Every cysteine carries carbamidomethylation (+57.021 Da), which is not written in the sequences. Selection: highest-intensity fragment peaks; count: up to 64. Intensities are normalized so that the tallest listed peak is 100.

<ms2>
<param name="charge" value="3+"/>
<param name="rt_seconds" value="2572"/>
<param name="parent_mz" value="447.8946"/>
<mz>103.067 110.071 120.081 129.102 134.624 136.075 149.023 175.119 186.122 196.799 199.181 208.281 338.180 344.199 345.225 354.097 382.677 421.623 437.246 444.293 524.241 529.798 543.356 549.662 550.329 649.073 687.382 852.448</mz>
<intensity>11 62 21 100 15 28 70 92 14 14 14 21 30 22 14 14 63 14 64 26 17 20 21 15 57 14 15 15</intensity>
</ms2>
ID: [-17.0265]-QGDGKWHLVYR [99%]
Modified residues: cyclisation to pyroglutamate on the N-terminus
Monoisotopic mass: 1340.6626 Da
Mass error: -0.4 ppm
Bond coverage: 6 of 10
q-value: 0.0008
Precursor neutral mass: 1340.662 Da
Residues the ladder does not order: Q1-D3, G4-W6
Labelled peaks: imm(H) at 110.07, imm(Y) at 136.08, y1 at 175.12, int. GK at 186.12, y2 at 338.18, y5++ at 344.20, y3 at 437.25, y8++ at 529.80, y4 at 550.33, y5 at 687.38

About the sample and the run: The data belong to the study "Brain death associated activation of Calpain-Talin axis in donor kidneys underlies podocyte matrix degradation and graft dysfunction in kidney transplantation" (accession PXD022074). The sample under study is from Homo sapiens. Experimental condition: run type: fraction series; material: kidney cortex biopsy, pooled; fraction: gel slice 12. Enzyme used for proteolysis: trypsin. For these measurements the instrument was Q Exactive HF.